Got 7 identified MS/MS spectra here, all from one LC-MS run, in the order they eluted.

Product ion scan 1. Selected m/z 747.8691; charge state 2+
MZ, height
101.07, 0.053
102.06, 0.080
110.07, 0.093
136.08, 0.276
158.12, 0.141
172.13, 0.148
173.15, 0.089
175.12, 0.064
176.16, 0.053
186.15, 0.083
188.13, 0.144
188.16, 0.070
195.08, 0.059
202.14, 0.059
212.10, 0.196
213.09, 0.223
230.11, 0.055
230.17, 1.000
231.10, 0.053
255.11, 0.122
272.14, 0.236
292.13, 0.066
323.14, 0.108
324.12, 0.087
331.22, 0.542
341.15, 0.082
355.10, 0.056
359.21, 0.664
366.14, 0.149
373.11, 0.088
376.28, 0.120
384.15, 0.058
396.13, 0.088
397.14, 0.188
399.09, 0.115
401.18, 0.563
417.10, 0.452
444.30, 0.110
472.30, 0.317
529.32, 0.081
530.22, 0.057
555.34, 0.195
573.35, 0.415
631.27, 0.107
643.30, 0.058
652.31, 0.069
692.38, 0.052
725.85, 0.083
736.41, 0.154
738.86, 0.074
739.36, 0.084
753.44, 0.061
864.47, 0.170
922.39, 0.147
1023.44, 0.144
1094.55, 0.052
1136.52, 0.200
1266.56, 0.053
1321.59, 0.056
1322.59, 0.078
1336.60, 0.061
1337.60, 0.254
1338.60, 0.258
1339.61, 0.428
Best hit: [TMT6plex]-ELTYQTEED[Dehydrated]R
How sure: probable, 90%
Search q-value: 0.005
Precursor neutral mass: 1493.724 Da
Marked peaks: [(101.07, "immonium Q"), (102.06, "immonium E"), (136.08, "immonium Y"), (175.12, "y1+"), (212.10, "internal QT-H2O"), (213.09, "internal TE-H2O"), (230.11, "internal QT"), (230.17, "tag ion"), (231.10, "internal TE"), (255.11, "y2-NH3+"), (272.14, "y2+"), (292.13, "internal YQ"), (331.22, "a1+"), (359.21, "b1+"), (384.15, "y3-NH3+"), (401.18, "y3+"), (444.30, "a2+"), (472.30, "b2+"), (530.22, "y4+"), (555.34, "b3-H2O+"), (573.35, "b3+"), (631.27, "y5+"), (736.41, "b4+"), (738.86, "prec-H2O++"), (739.36, "prec-H2O++ iso1"), (864.47, "b5+"), (922.39, "y7+"), (1023.44, "y8+"), (1094.55, "b7+"), (1136.52, "y9+")]

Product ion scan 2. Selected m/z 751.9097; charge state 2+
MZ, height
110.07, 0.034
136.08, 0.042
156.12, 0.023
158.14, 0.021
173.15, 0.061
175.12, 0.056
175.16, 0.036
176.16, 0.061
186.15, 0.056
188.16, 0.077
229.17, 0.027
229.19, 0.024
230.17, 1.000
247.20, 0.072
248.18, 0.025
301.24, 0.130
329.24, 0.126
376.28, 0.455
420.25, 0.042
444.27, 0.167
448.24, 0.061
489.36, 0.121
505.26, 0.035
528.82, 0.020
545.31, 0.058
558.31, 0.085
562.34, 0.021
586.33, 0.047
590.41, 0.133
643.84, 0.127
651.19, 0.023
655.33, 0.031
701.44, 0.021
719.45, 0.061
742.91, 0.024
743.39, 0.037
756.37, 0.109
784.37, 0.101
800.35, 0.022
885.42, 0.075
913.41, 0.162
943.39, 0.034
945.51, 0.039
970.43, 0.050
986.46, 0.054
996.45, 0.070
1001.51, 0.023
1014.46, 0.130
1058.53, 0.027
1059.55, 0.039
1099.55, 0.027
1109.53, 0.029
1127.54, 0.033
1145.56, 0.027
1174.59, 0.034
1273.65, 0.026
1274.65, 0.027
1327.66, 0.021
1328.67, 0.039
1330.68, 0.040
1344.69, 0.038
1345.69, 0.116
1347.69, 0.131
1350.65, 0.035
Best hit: [TMT6plex]-VDD[Dehydrated]NEETIK[TMT6plex]
How sure: probable, 85%
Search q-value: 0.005
Precursor neutral mass: 1501.805 Da
Marked peaks: [(230.17, "tag ion"), (301.24, "a1+"), (329.24, "b1+"), (376.28, "y1+"), (444.27, "b2+"), (489.36, "y2+"), (590.41, "y3+"), (655.33, "b4+"), (701.44, "y4-H2O+"), (719.45, "y4+"), (742.91, "prec-H2O++"), (743.39, "prec-NH3++"), (756.37, "a5+"), (784.37, "b5+"), (885.42, "a6+"), (913.41, "b6+"), (945.51, "y6-NH3+"), (986.46, "a7+"), (996.45, "b7-H2O+"), (1014.46, "b7+"), (1059.55, "y7+"), (1099.55, "a8+"), (1109.53, "b8-H2O+"), (1127.54, "b8+"), (1174.59, "y8+")]

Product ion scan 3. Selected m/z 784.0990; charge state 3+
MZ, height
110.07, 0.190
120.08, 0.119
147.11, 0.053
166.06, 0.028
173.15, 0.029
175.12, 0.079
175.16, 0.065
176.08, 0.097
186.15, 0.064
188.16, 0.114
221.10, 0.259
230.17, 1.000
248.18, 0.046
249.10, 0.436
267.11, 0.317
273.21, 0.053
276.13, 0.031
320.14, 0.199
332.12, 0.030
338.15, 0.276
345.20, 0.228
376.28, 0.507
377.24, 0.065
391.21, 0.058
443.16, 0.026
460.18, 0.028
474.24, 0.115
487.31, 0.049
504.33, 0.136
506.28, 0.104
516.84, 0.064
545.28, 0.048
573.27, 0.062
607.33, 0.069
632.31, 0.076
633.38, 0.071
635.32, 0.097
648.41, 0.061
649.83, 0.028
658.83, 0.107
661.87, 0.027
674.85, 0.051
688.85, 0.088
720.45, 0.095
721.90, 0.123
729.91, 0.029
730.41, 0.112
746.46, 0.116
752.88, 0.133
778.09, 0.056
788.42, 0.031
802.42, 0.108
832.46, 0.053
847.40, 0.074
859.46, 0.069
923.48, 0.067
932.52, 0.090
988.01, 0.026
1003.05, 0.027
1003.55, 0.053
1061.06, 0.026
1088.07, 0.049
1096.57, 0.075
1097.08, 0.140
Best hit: [TMT6plex]-DEASEEK[TMT6plex]EQVLEQK[TMT6plex] via the M+1 peak
How sure: confident, 99%
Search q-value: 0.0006
Precursor neutral mass: 2349.275 Da (M+1 peak)
Marked peaks: [(230.17, "tag ion"), (345.20, "b1+"), (376.28, "y1+"), (474.24, "b2+"), (487.31, "y2-NH3+"), (504.33, "y2+"), (545.28, "b3+"), (632.31, "b4+"), (633.38, "y3+"), (688.85, "b8++"), (746.46, "y4+"), (752.88, "b9++"), (778.09, "prec-NH3+++"), (802.42, "b10++"), (923.48, "b12++"), (1003.05, "y13++"), (1003.55, "y13++ iso1")]

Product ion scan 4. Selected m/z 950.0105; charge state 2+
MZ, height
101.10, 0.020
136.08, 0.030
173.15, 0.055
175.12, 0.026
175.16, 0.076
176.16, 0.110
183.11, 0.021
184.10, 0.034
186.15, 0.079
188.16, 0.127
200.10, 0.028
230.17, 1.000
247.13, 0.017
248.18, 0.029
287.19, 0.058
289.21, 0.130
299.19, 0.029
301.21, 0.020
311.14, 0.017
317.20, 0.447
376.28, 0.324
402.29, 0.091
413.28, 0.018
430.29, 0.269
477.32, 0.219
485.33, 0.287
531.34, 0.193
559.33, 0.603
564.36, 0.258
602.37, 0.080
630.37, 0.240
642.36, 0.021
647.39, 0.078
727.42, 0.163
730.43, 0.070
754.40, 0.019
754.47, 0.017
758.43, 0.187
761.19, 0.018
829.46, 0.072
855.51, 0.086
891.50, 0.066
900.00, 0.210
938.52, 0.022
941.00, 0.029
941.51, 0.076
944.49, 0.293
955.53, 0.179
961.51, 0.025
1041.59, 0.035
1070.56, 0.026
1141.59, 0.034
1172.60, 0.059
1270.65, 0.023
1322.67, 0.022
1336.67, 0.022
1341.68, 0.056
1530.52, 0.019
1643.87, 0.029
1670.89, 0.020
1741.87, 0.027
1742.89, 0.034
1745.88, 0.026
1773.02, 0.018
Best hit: [TMT6plex]-SLEAQADK[Succinyl]YSTK[TMT6plex]
How sure: probable, 90%
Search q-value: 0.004
Precursor neutral mass: 1898.006 Da
Marked peaks: [(136.08, "immonium Y"), (200.10, "internal AQ"), (230.17, "tag ion"), (289.21, "a1+"), (317.20, "b1+"), (376.28, "y1+"), (402.29, "a2+"), (430.29, "b2+"), (477.32, "y2+"), (531.34, "a3+"), (559.33, "b3+"), (564.36, "y3+"), (602.37, "a4+"), (630.37, "b4+"), (727.42, "y4+"), (730.43, "a5+"), (758.43, "b5+"), (829.46, "b6+"), (941.00, "prec-H2O++"), (941.51, "prec-NH3++"), (944.49, "b7+"), (955.53, "y5+"), (1070.56, "y6+"), (1141.59, "y7+"), (1172.60, "b8+")]

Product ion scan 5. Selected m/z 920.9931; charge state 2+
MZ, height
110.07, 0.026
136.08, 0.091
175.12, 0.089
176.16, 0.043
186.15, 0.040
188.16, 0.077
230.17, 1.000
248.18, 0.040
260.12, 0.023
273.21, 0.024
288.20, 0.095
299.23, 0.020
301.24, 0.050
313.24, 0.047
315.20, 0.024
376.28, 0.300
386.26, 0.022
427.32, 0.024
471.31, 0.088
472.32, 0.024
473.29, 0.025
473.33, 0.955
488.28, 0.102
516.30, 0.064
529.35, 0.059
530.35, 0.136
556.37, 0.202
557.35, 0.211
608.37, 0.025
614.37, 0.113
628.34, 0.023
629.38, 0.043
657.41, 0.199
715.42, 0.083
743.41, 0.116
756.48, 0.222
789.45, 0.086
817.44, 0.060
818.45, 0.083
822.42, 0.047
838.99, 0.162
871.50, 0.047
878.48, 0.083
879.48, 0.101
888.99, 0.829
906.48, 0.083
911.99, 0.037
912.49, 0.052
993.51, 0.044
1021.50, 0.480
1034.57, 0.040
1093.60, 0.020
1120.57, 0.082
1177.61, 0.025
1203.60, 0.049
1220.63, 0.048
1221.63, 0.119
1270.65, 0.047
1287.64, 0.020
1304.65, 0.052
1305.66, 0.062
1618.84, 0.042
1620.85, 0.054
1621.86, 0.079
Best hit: [TMT6plex]-VK[Succinyl]GEYDVTM[Oxidation]PK[TMT6plex]
How sure: probable, 90%
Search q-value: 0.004
Precursor neutral mass: 1839.972 Da
Marked peaks: [(136.08, "immonium Y"), (230.17, "tag ion"), (301.24, "a1+"), (376.28, "y1+"), (473.33, "y2+"), (529.35, "a2+"), (556.37, "y3-CH4SO+"), (557.35, "b2+"), (614.37, "b3+"), (657.41, "y4-CH4SO+"), (715.42, "a4+"), (743.41, "b4+"), (756.48, "y5-CH4SO+"), (871.50, "y6-CH4SO+"), (878.48, "a5+"), (888.99, "prec-CH4SO++"), (906.48, "b5+"), (911.99, "prec-H2O++"), (912.49, "prec-NH3++"), (993.51, "a6+"), (1021.50, "b6+"), (1034.57, "y7-CH4SO+"), (1120.57, "b7+"), (1203.60, "b8-H2O+"), (1220.63, "y9-CH4SO+"), (1221.63, "b8+"), (1304.65, "b9-CH4SO+"), (1305.66, "b9-CH4SO+ iso1")]

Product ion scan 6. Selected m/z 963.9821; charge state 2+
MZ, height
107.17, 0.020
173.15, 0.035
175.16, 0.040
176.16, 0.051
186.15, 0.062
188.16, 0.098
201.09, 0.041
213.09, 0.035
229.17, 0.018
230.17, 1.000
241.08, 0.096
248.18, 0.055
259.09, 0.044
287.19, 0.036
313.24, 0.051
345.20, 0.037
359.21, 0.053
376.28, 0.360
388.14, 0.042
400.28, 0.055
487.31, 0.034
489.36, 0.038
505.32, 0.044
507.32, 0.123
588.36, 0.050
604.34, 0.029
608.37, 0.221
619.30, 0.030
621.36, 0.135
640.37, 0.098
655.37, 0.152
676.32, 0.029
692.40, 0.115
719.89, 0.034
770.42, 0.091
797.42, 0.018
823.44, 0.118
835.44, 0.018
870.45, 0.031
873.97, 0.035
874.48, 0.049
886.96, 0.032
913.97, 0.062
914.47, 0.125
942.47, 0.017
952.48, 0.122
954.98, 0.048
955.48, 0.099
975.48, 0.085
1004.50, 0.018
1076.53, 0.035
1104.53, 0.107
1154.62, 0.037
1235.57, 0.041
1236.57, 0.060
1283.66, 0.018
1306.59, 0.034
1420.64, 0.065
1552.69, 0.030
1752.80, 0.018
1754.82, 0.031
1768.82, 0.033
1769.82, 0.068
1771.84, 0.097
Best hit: [TMT6plex]-SAETEK[Succinyl]EMANMK[TMT6plex]
How sure: probable, 85%
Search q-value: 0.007
Precursor neutral mass: 1925.950 Da
Marked peaks: [(230.17, "tag ion"), (376.28, "y1+"), (507.32, "y2+"), (604.34, "y3-NH3+"), (621.36, "y3+"), (692.40, "y4+"), (823.44, "y5+"), (952.48, "y6+"), (954.98, "prec-H2O++"), (955.48, "prec-NH3++"), (975.48, "b6+"), (1076.53, "a7+"), (1104.53, "b7+"), (1235.57, "b8+"), (1236.57, "b8+ iso1"), (1306.59, "b9+"), (1420.64, "b10+")]

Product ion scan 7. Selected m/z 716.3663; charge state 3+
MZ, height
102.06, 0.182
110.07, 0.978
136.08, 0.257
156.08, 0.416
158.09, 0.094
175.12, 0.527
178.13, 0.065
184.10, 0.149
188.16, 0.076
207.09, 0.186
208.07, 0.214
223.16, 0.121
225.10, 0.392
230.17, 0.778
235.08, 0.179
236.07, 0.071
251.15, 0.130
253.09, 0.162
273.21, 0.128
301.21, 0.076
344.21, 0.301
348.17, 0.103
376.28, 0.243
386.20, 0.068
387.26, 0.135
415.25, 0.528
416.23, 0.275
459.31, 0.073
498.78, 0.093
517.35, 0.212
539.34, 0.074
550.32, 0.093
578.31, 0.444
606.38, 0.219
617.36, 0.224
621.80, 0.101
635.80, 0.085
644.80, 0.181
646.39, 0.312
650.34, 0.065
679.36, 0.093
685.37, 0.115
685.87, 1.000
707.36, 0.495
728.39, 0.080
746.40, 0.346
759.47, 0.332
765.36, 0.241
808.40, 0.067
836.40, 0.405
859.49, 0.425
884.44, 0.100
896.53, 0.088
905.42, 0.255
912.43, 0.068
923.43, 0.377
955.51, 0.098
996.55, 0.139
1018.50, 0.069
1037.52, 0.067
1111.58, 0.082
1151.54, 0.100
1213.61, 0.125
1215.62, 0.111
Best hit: [TMT6plex]-NAYEESLDHLETLK[Succinyl]R
How sure: probable, 90%
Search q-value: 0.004
Precursor neutral mass: 2146.077 Da
Marked peaks: [(102.06, "immonium E"), (110.07, "immonium H"), (136.08, "immonium Y"), (158.09, "y1-NH3+"), (175.12, "y1+"), (223.16, "internal HL-CO"), (225.10, "internal DH-CO"), (230.17, "tag ion"), (251.15, "internal HL"), (253.09, "internal DH"), (344.21, "b1+"), (386.20, "y2-NH3+"), (387.26, "a2+"), (415.25, "b2+"), (498.78, "y7++"), (550.32, "a3+"), (578.31, "b3+"), (617.36, "y4+"), (635.80, "b9-H2O++"), (644.80, "b9++"), (679.36, "a4+"), (707.36, "b4+"), (728.39, "y5-H2O+"), (746.40, "y5+"), (808.40, "a5+"), (836.40, "b5+"), (859.49, "y6+"), (905.42, "b6-H2O+"), (923.43, "b6+"), (996.55, "y7+"), (1018.50, "b7-H2O+"), (1111.58, "y8+"), (1151.54, "b8+")]

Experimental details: The sample is from Mus musculus. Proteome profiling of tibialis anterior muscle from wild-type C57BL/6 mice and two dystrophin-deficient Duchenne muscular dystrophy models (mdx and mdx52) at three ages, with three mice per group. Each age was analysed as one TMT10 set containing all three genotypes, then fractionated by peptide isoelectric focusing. Sample details: strain: C57BL/6 background; material: tibialis anterior muscle; health: mixed: healthy and Duchenne muscular dystrophy models; multiplexed genotypes: wild type, mdx, mdx52 (3 mice each); fraction: IEF fraction 25. enzyme=trypsin. Spectra from Q Exactive, fragmentation method HCD.